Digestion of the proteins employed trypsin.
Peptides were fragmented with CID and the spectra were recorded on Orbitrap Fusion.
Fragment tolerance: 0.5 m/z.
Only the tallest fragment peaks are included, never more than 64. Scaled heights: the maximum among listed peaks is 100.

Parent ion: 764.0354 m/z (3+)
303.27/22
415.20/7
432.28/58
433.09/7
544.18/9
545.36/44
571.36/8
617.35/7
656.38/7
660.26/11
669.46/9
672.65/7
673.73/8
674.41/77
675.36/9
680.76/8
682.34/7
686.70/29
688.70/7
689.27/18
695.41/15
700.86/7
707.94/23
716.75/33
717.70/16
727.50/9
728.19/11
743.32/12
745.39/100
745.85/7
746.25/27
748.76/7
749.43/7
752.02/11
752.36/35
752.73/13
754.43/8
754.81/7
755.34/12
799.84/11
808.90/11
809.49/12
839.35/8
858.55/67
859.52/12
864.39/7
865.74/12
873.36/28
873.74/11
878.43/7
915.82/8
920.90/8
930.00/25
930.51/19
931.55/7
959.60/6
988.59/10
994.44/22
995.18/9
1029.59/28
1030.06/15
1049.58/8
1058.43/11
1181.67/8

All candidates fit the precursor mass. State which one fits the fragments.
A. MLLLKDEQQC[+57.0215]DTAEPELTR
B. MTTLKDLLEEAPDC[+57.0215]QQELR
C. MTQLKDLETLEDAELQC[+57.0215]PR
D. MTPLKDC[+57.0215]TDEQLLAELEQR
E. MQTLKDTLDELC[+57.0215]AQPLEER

MTPLKDC[+57.0215]TDEQLLAELEQR, candidate D. Compare the matched b and y ions: 2 for A, 7 for B, 11 for C, 17 for D and 7 for E.

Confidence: 99%
Explained peaks:
303.27	y2+
432.28	y3+
545.36	y4+
674.41	y5+
745.39	y6+
858.55	y7+
672.65	y11++
1029.59	y17++
571.36	b5+
660.26	b11++
716.75	b12++
808.90	b14++
873.36	b15++
930.00	b16++
994.44	b17++
1058.43	b18++
656.38	y5-H2O+
727.50	y6-H2O+
669.46	b6-NH3+
707.94	b12-H2O++
1049.58	b18-H2O++
433.09	y3+ M+1
675.36	y5+ M+1
859.52	y7+ M+1